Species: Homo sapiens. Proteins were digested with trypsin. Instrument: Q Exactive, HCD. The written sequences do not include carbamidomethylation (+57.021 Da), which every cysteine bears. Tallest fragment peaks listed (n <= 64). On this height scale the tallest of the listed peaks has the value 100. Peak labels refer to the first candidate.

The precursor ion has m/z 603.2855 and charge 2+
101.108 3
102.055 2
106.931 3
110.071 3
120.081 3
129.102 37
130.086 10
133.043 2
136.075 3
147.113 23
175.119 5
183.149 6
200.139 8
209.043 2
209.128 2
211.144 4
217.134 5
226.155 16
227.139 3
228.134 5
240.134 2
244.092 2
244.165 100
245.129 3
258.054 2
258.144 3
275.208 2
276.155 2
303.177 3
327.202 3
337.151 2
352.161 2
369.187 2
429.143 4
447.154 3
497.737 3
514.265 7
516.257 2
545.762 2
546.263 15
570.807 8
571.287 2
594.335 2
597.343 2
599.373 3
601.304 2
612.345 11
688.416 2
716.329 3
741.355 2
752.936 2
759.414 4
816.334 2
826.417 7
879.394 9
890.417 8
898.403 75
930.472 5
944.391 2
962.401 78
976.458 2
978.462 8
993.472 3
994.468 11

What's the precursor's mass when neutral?
A neutral mass of 1204.556 Da follows from (m/z − 1.00728) × 2.

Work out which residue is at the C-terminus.
K, lysine.

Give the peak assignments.
y1+ +K 147.11
y2+ +P 244.17
y5+ +PRD 612.35
y6+ +F 759.41
y8+ +SM(ox) 993.47
b4+ 447.15
b8+ 962.40
y1-H2O+ 129.10
y1-NH3+ 130.09
y2-H2O+ 226.16
y2-NH3+ 227.14
y5-H2O+ 594.34
y8-NH3+ 976.46
b4-H2O+ 429.14
b8-CH4SO+ 898.40
b8-H2O+ 944.39
precursor-CH4SO++ 571.29
internal-FP-CO 217.13
internal-FP 245.13
internal-PRD 369.19
internal-FPRD 516.26
imm(K) 101.11
imm(F) 120.08

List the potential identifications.
* (pyro)-QTSM(ox)FPRDPK 0.99
Apparently also in the isolation window: NLVYDQSPNR (2+), giving y1+ 175.12, b2+ 228.13, b3+ 327.20, y5+ 601.30, y6+ 716.33, y7+ 879.39, y8+ 978.46